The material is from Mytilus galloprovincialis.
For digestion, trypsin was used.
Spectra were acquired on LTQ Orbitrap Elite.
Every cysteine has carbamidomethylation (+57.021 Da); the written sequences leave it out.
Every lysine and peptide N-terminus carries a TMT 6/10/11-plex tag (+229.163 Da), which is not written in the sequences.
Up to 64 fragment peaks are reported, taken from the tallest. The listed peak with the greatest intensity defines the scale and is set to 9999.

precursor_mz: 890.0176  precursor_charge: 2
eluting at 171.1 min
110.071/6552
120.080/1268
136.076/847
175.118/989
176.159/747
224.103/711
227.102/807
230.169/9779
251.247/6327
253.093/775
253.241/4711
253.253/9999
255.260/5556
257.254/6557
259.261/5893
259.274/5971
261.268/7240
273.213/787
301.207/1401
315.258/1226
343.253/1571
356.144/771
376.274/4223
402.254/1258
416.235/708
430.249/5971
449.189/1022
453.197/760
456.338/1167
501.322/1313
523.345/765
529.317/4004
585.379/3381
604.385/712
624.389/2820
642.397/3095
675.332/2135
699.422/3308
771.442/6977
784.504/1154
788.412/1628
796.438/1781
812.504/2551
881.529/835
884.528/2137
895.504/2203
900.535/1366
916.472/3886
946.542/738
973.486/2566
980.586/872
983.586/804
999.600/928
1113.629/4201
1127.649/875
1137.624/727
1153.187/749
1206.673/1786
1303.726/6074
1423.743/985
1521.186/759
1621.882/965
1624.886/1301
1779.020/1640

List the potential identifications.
{"AEVLEIVGDTFK": "near certain"}

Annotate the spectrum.
120.080 → immonium F
230.169 → intact tag
273.213 → a1+
301.207 → b1+
376.274 → y1+
402.254 → a2+
430.249 → b2+
501.322 → a3+
523.345 → y2+
529.317 → b3+
624.389 → y3+
642.397 → b4+
771.442 → b5+
796.438 → y5+
884.528 → b6+
895.504 → y6+
983.586 → b7+
1137.624 → y8+
1779.020 → prec+
Probably co-isolated: LLENLSVDHLPPEEIITHVLR [z=3] - y1+ 175.118, b2+ 456.338, b3+ 585.379, b4+ 699.422, b5+ 812.504, y8+ 980.586, b8+ 1113.629, y10+ 1206.673, y11+ 1303.726